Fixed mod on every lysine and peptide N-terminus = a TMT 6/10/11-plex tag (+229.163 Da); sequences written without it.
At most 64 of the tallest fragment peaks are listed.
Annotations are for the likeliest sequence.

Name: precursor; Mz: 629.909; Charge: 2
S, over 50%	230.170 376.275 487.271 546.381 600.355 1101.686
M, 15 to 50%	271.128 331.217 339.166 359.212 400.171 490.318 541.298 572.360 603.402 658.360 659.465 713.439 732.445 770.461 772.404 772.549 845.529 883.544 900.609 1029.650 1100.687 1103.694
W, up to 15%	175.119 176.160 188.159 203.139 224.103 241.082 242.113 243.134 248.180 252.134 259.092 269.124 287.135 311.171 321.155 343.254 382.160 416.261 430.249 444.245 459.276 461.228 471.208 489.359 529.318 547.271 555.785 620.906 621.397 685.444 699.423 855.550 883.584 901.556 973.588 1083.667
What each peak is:
230.17  cleaved tag
331.22  a1
359.21  b1
376.28  y1
459.28  a2
487.27  b2
489.36  y2
546.38  y3
572.36  a3
600.36  b3
620.91  p-H2O^2+
621.40  p-NH3^2+
659.47  y4
685.44  a4
713.44  b4
770.46  b5
772.55  y5
855.55  a6
883.54  b6
883.58  y6-NH3
900.61  y6
Interpretation: EQLLGLK [99%]
Modifications: only the fixed ones
Elemental formula: C52[13C]8H105N11[15N]2O15
Calculated mass: 1257.8062 Da
Matched intensity: 51%
Bonds covered: 6 of 6
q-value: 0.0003
Taxon: Drosophila melanogaster

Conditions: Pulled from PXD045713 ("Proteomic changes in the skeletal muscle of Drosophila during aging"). Biological source: Drosophila melanogaster. Experimental condition: run type: fraction series; strain: w1118; material: thorax (skeletal muscle), male; mixed conditions: age 1 week and 8 weeks; fraction: 1. Protein cleavage by trypsin. Spectra were acquired by HCD fragmentation; the instrument was Orbitrap Fusion.